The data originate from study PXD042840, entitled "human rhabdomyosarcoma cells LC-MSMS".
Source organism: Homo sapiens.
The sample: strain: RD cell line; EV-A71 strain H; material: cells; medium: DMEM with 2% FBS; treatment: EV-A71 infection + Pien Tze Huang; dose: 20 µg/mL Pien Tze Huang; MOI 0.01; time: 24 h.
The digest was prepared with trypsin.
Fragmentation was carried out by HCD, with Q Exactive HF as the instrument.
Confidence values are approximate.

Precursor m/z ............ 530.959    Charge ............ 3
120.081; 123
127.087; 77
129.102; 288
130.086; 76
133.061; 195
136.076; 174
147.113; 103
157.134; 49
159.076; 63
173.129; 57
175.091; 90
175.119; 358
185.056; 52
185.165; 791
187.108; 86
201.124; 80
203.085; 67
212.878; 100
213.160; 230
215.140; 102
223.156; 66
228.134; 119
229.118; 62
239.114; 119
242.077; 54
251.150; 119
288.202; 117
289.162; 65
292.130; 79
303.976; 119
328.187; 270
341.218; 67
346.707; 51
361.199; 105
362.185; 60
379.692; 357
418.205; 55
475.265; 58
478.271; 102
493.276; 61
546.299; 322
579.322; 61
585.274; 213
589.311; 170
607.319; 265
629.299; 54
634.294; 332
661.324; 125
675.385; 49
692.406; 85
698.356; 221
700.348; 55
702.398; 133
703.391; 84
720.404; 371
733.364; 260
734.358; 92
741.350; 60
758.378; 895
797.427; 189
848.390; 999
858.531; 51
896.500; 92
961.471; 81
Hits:
1) ELHINLIPN(+0.98)KQDR (confidence 0.98)
Molecular formula: C69H115N21O22; Protein: Heat shock protein HSP 90-alpha (HSP90AA1, P07900); Species: Homo sapiens; Measured neutral mass: 1589.855 Da; Stretches of unproven order: E1-I4, Q11-D12
Fragment assignments: 175.12 [y1]; 215.14 [a2]; 341.22 [internal INL]; 362.19 [b3-H2O]; 379.69 [y6++]; 418.21 [y3]; 475.27 [b4-H2O]; 493.28 [b4]; 546.30 [y4]; 579.32 [a5]; 589.31 [b5-H2O]; 607.32 [b5]; 661.32 [y5]; 692.41 [a6]; 702.40 [b6-H2O]; 720.40 [b6]; 741.35 [y6-NH3]; 758.38 [y6]